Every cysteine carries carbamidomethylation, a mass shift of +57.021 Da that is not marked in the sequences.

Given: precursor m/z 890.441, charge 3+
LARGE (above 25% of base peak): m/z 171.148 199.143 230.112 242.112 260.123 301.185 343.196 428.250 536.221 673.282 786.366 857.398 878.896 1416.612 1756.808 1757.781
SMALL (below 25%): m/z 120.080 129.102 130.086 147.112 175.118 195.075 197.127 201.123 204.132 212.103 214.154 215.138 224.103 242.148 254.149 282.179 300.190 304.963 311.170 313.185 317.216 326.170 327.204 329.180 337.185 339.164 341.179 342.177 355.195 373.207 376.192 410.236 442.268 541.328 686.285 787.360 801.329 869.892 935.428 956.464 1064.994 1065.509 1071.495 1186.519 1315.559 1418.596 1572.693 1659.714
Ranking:
  VVTQLTGTLPSGVTEDDVALHCNSR, near certain
Mods: only the fixed ones | Matched intensity: 75% | Cleavages seen: 19 of 24 | From protein: BCAS3 microtubule associated cell migration factor (Bcas3, Q8CCN5) | Position in protein: 286-310 | Residues whose order the peaks leave open: T6-T8, G12-V13, N23-S24
Peak identities: 171.15 [a2], 175.12 [y1], 197.13 [int. LT-H2O], 199.14 [b2], 201.12 [int. VT], 212.10 [int. TQ-H2O], 214.15 [int. QL-CO], 215.14 [int. LT], 224.10 [int. PSG-H2O], 230.11 [int. TQ], 242.11 [int. PSG], 242.15 [int. QL], 260.12 [int. TGT], 282.18 [b3-H2O], 300.19 [b3], 311.17 [int. VTQ-H2O], 329.18 [int. VTQ], 341.18 [int. PSGV], 343.20 [int. TQL], 355.20 [int. LPSG], 373.21 [int. LTGT], 376.19 [y3], 410.24 [b4-H2O], 428.25 [b4], 536.22 [y4], 541.33 [b5], 673.28 [y5], 786.37 [y6], 857.40 [y7], 869.89 [y16-H2O(2+)], 878.90 [y16(2+)], 935.43 [y17(2+)], 956.46 [y8], 1064.99 [y20(2+)], 1071.50 [y9], 1186.52 [y10], 1315.56 [y11], 1416.61 [y12], 1572.69 [y14], 1659.71 [y15]

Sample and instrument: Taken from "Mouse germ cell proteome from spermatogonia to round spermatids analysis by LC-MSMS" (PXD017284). The sample was taken from Mus musculus. Recorded for this sample: material: male germ cells; fraction: fraction 2. The peptides result from digestion with trypsin. The mass spectrometer used was Q Exactive HF, with HCD as the fragmentation method.